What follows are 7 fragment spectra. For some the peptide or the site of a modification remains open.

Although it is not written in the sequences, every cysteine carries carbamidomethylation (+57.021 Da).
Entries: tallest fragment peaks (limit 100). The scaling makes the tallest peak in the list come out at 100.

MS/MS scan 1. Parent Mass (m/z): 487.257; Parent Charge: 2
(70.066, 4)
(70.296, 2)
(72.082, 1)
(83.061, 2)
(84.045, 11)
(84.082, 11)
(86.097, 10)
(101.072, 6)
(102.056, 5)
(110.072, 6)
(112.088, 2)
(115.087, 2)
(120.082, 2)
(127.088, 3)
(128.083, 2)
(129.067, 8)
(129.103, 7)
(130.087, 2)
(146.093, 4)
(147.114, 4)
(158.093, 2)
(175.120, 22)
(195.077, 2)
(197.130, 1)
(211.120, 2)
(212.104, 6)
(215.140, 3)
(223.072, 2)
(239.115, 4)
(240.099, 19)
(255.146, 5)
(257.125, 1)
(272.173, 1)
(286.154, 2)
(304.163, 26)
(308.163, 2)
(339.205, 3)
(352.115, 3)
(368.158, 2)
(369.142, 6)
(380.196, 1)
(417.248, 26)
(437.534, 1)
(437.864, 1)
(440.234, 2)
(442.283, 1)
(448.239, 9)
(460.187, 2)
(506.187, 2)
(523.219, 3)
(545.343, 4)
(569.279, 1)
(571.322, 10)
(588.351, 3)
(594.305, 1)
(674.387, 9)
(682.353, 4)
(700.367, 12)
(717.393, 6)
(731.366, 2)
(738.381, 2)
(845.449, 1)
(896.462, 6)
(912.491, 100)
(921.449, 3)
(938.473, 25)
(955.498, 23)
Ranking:
1) QQEK(+43.01)IER, 0.90
Annotation: y1 = 175.120, y2 = 304.163, y3 = 417.248, y4 = 588.351, y5 = 717.393, y6 = 845.449, b2 = 257.125, y1-NH3 = 158.093, y2-H2O = 286.154, y4-NH3 = 571.322, y5-NH3 = 700.367, b2-H2O = 239.115, b2-NH3 = 240.099, b3-H2O = 368.158, b3-NH3 = 369.142, a1 = 101.072, Imm-E-H2O = 84.045, Imm-L/I = 86.097, Imm-E = 102.056, Imm-R-NH3 = 112.088

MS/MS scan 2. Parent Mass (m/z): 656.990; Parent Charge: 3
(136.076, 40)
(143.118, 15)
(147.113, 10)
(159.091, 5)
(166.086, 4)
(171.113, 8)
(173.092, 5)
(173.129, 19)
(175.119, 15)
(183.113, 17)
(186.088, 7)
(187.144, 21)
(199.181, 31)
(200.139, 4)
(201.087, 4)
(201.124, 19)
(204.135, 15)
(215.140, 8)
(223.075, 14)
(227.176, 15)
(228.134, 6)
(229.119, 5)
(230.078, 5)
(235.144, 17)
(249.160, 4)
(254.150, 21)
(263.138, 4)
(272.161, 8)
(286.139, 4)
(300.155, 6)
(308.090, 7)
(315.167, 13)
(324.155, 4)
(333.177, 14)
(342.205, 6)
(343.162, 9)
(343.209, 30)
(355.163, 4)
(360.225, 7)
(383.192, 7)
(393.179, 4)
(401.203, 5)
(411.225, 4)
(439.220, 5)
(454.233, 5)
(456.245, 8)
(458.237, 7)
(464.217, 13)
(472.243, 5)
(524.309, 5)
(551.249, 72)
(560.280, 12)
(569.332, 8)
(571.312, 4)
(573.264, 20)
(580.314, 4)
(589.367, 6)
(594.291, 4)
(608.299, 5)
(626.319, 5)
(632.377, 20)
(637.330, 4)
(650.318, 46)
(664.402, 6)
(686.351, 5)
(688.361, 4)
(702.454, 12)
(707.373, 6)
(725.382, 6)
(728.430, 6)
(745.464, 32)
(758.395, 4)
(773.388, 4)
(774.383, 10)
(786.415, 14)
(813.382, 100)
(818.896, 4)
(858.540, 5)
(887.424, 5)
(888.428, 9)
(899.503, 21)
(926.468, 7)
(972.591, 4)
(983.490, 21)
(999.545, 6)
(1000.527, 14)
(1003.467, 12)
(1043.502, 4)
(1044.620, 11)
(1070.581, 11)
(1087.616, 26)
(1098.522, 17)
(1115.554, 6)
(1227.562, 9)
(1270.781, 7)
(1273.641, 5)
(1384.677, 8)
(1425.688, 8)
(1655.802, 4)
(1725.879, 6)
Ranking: unidentified

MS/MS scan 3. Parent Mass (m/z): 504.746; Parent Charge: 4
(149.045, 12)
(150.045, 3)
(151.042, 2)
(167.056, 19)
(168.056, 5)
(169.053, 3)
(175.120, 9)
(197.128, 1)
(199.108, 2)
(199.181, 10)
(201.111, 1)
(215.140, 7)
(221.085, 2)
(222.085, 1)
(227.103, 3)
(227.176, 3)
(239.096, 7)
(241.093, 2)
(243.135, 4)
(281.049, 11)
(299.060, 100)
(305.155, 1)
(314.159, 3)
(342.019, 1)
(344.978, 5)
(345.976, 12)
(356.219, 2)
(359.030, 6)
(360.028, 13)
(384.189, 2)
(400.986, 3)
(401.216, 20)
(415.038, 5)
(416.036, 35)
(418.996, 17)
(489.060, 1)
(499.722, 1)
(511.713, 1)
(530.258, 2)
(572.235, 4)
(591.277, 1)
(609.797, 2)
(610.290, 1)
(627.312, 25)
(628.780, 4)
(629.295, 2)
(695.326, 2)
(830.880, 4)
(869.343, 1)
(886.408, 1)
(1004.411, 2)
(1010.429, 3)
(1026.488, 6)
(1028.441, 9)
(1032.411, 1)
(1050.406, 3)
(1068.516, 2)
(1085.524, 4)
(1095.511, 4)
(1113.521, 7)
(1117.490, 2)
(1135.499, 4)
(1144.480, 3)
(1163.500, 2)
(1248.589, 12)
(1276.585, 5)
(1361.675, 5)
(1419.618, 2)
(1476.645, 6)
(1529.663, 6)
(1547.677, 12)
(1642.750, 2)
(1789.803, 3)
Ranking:
1) IIELAGYLDSYIPEPER with a calcium ion in place of two protons (+37.947 Da); the site is not settled, 0.90
Annotation: y1 = 175.120, y3 = 401.216, y3^2 = 201.111, y4 = 530.258, y5 = 627.312, y5^2 = 314.159, y9^2 = 572.235, y10^2 = 628.780, y11 = 1419.618, y12 = 1476.645, y13 = 1547.677, y14^2 = 830.880, y15 = 1789.803, b2 = 227.176, b3 = 356.219, b9 = 1026.488, b10 = 1113.521, b11 = 1276.585, y3-NH3 = 384.189, y5-NH3 = 610.290, y5-H2O^2 = 305.155, y13-H2O = 1529.663, y14-H2O = 1642.750, b10-H2O = 1095.511, a2 = 199.181, a10 = 1085.524, a11 = 1248.589

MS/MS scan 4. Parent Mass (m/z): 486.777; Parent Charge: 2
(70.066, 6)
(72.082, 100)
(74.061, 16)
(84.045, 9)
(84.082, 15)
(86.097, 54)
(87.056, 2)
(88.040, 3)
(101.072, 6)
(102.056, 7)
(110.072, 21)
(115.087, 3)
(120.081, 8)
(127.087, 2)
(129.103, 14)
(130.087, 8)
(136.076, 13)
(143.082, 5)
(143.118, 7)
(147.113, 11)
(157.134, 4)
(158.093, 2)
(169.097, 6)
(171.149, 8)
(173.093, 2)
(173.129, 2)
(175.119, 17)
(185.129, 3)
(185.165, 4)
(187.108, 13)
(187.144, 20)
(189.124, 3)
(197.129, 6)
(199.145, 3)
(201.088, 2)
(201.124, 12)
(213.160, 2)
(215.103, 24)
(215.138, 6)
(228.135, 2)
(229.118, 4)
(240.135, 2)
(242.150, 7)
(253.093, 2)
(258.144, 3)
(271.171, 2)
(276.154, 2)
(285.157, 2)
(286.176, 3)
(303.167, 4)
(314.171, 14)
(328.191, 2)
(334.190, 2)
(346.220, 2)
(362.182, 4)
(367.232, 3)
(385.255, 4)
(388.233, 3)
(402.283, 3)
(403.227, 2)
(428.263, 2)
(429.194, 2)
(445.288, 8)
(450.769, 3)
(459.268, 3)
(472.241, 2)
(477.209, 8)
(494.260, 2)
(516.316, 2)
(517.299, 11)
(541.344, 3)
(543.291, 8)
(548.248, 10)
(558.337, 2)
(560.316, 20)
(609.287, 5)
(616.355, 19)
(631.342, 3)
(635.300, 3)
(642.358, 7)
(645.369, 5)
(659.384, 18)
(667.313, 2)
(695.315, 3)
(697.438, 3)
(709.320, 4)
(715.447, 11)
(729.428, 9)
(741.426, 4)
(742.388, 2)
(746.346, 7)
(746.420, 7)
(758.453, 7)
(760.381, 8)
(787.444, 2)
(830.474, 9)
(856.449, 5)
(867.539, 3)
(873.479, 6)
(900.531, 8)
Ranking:
1) VDVVDVK(+43.01)R, 0.90
Annotation: y1 = 175.119, y2 = 346.220, y3 = 445.288, y4 = 560.316, y5 = 659.384, y6 = 758.453, y7 = 873.479, b2 = 215.103, b3 = 314.171, y1-NH3 = 158.093, y3-NH3 = 428.263, y4-NH3 = 543.291, y5-NH3 = 642.358, y6-NH3 = 741.426, y7-NH3 = 856.449, a2 = 187.108, a3 = 286.176, Imm-V = 72.082, Imm-D = 88.040

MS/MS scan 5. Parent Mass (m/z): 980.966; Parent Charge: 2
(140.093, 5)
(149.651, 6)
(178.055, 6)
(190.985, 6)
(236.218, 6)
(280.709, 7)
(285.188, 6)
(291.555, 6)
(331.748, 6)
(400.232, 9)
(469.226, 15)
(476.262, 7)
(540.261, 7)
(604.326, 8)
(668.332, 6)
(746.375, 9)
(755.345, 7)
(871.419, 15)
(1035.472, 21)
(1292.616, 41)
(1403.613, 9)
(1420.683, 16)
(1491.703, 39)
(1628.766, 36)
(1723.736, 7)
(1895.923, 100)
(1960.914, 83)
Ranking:
1) AM(+15.99)LHAQSGISSDSGTTPGAR isolated at M+1, 0.90
Annotation: y4 = 400.232, y8 = 746.375, y11 = 1035.472, y14 = 1292.616, y15 = 1420.683, y16 = 1491.703, y17 = 1628.766, y18^2 = 871.419, b4 = 469.226, b5 = 540.261, b7 = 755.345, y15-NH3 = 1403.613, b5-CH4SO = 476.262

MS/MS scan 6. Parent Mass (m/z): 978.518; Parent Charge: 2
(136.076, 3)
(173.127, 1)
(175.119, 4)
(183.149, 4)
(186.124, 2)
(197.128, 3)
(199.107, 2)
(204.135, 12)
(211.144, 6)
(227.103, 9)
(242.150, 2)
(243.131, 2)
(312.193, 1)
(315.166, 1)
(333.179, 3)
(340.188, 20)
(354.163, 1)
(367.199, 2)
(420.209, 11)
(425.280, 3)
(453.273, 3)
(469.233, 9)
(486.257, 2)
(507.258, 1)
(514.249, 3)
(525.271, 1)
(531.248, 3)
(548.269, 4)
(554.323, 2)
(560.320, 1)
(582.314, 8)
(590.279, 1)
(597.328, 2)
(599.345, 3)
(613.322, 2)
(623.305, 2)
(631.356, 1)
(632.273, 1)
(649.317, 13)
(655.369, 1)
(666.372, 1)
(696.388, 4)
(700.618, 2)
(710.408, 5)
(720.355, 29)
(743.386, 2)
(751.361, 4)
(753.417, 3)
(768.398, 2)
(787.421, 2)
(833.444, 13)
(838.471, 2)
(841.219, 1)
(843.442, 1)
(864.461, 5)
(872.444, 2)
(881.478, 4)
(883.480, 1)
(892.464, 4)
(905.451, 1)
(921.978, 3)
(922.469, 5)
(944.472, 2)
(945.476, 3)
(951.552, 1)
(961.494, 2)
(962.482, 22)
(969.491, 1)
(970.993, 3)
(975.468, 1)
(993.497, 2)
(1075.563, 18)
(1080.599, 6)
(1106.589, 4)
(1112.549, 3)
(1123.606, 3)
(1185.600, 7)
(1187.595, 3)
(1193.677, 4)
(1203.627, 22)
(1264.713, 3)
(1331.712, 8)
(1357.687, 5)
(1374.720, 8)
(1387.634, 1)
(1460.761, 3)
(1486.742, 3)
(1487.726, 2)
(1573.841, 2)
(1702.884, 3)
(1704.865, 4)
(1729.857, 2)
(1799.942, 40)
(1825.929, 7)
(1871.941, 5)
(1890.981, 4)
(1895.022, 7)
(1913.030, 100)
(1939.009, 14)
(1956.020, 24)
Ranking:
1) IPELEK(+43.01)QLEIATQSEGK, 0.90
Annotation: y2 = 204.135, y3 = 333.179, y4 = 420.209, y5 = 548.269, y6 = 649.317, y7 = 720.355, y8 = 833.444, y9 = 962.482, y10 = 1075.563, y11 = 1203.627, y12 = 1374.720, y16^2 = 921.978, b2 = 211.144, b3 = 340.188, b4 = 453.273, b5 = 582.314, b6 = 753.417, b7 = 881.478, b9 = 1123.606, y2-H2O = 186.124, y3-H2O = 315.166, y5-NH3 = 531.248, y9-H2O = 944.472, y12-NH3 = 1357.687, y13-NH3 = 1486.742, y13-H2O^2 = 743.386, y16-NH3 = 1825.929, b9-NH3 = 1106.589, a2 = 183.149, a3 = 312.193, a4 = 425.280, a5 = 554.323, int. PE-CO = 199.107, int. PE = 227.103, int. QL = 242.150, int. PELE = 469.233, y9-H2O 13C = 945.476

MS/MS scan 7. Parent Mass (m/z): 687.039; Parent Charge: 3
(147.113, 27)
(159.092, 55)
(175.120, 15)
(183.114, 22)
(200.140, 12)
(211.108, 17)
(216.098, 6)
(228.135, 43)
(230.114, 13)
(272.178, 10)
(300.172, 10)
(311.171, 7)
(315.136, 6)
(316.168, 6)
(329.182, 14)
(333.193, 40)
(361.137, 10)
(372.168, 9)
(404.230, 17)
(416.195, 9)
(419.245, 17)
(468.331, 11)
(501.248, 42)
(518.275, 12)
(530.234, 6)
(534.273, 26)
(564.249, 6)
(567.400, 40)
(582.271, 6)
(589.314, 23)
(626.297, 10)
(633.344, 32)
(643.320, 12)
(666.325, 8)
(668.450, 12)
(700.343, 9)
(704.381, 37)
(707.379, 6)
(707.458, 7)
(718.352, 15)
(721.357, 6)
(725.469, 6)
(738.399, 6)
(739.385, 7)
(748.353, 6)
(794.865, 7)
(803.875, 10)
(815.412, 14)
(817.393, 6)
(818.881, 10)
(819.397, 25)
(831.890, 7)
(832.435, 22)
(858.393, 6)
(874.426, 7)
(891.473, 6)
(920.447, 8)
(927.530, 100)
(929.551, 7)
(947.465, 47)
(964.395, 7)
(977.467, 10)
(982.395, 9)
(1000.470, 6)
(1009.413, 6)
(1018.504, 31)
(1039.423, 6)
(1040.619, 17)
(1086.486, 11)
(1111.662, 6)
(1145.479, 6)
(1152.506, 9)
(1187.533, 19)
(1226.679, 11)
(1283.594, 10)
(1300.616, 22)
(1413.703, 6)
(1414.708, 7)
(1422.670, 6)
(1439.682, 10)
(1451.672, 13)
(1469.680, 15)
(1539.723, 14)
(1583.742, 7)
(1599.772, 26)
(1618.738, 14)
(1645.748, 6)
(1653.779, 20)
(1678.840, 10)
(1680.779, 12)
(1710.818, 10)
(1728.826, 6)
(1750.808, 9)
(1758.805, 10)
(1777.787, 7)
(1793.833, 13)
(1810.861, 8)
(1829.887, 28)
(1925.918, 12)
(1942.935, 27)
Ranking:
1) RVVLVTGSDLADQAVDMLR isolated at M+1, 0.99
Annotation: y1 = 175.120, y3 = 419.245, y4 = 534.273, y5 = 633.344, y6 = 704.381, y7 = 832.435, y8 = 947.465, y9 = 1018.504, b4 = 468.331, b5 = 567.400, b6 = 668.450, b7 = 725.469, b9 = 927.530, b10 = 1040.619, b11 = 1111.662, b12 = 1226.679, y7-NH3 = 815.412, b7-H2O = 707.458, int. TGSD = 361.137

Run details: The sample comes from Enterobacter cloacae. Protein cleavage by trypsin. Instrument used: Q Exactive Plus. Note that fragments of known charge are reported as if singly charged.